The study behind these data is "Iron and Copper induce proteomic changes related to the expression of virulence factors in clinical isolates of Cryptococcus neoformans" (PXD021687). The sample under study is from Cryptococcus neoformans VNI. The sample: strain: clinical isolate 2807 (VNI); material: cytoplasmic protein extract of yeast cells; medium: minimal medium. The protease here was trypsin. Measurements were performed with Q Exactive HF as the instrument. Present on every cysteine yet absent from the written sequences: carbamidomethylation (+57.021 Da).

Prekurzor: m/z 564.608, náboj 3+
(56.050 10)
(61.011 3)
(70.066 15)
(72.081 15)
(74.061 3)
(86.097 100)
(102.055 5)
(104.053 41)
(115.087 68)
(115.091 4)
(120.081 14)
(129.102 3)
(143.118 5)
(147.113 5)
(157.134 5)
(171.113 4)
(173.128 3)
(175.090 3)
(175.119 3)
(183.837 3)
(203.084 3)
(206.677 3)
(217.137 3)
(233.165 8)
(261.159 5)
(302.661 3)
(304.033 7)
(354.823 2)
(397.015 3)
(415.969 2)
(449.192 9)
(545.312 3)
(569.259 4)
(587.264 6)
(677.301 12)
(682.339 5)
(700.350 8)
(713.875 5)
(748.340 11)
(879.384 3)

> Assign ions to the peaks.
  175.119 y1 +R
  449.192 y3 +NC
  677.301 y5 +LD
  748.340 y6 +A
  879.384 y7 +M
  587.264 b6
  700.350 b7 +L
  569.259 b6-H2O
  682.339 b7-H2O
  74.061 a1
  175.090 int. MA-CO
  203.084 int. MA
  86.097 immonium L/I
  102.055 immonium E
  104.053 immonium M

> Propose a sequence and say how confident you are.
- TGAEDILIMALDNCR, 99%

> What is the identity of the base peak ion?
For m/z 86.097, the assignment is immonium L/I: the immonium ion of leucine or isoleucine.

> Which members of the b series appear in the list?
b6 and b7.

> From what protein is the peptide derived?
ATP phosphoribosyltransferase (CNAG_01021, J9VNW4), residues 340 to 354.

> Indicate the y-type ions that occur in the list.
y1, y3, y5, y6 and y7.